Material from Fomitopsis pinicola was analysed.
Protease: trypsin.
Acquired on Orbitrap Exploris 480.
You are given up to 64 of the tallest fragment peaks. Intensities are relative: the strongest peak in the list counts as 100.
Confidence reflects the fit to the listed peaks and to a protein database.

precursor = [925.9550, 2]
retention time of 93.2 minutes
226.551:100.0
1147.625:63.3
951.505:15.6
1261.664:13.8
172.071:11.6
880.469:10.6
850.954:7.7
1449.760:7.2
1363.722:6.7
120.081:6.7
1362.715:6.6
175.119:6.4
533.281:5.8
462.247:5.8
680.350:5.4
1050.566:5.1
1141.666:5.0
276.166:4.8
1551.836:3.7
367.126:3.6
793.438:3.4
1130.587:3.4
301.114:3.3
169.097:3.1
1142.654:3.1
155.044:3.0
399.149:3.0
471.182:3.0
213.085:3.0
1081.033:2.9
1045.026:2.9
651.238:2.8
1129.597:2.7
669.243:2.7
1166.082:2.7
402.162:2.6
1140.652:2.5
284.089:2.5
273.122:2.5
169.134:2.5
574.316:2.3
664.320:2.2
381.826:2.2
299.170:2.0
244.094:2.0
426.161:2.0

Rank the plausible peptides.
GNETSTNPVASIFAWTR (near certain, 99%)

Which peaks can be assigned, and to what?
* 120.081 = imm. F
* 155.044 = b2-NH3
* 172.071 = b2
* 175.119 = y1
* 244.094 = internal NE
* 273.122 = a3
* 276.166 = y2
* 284.089 = b3-NH3
* 301.114 = b3
* 402.162 = b4
* 462.247 = y3
* 471.182 = b5-H2O
* 533.281 = y4
* 574.316 = y10^2
* 680.350 = y5
* 793.438 = y6
* 880.469 = y7
* 951.505 = y8
* 1050.566 = y9
* 1130.587 = y10-NH3
* 1147.625 = y10
* 1261.664 = y11
* 1362.715 = y12
* 1363.722 = y12 13C
* 1449.760 = y13

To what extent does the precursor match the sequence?
Computed m/z 925.9552, giving -0.2 ppm error.

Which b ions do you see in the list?
b2, b3 and b4.

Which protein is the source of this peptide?
Isocitrate dehydrogenase [NADP] (DAEQUDRAFT_539226, A0A165M2W0, Daedalea quercina), residues 355 to 371 (shared; other genes: 1).